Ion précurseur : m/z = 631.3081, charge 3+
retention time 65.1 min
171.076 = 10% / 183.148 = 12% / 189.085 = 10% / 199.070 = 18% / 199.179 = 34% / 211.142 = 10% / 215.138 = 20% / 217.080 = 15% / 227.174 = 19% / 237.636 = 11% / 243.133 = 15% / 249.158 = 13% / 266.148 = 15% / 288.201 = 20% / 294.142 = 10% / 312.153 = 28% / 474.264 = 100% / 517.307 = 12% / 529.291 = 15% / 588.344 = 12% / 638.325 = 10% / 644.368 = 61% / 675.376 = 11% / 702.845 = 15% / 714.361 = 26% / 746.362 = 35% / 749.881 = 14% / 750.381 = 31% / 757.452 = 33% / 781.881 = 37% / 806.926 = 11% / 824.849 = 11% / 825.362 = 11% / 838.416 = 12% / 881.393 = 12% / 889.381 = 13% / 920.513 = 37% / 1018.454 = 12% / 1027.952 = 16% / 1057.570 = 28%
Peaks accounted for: y4 474.264 | y4(2+) 237.636 | y6 +GI 644.368 | y7 +L 757.452 | y8 +Y 920.513 | y9 +H 1057.570 | y9(2+) 529.291 | y11(2+) +AM[Oxidation] 638.325 | y12(2+) +E 702.845 | y13(2+) +S 746.362 | y14(2+) +A 781.881 | y15(2+) +L 838.416 | b2 +ES 217.080 | y13-CH4SO(2+) 714.361 | y14-CH4SO(2+) 749.881 | b2-H2O 199.070 | b3-H2O 312.153 | a2 189.085 | internal IP-CO 183.148 | internal IP 211.142
Sequence: ESLASEAM[Oxidation]HYLGIPTTR 0.99
PTMs: oxidation on M8
Chemical formula: C81H130N22O28S
Calculated mass: 1890.9146 Da
Explained intensity: 63%
Bonds covered: 10 of 16
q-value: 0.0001
Observed mass: 1890.902 Da
Order taken from the database: E1-S2, A7-M8, G12-I13, P14-R17

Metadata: Digest: trypsin. Acquisition details: instrument Orbitrap Fusion Lumos, fragmentation HCD.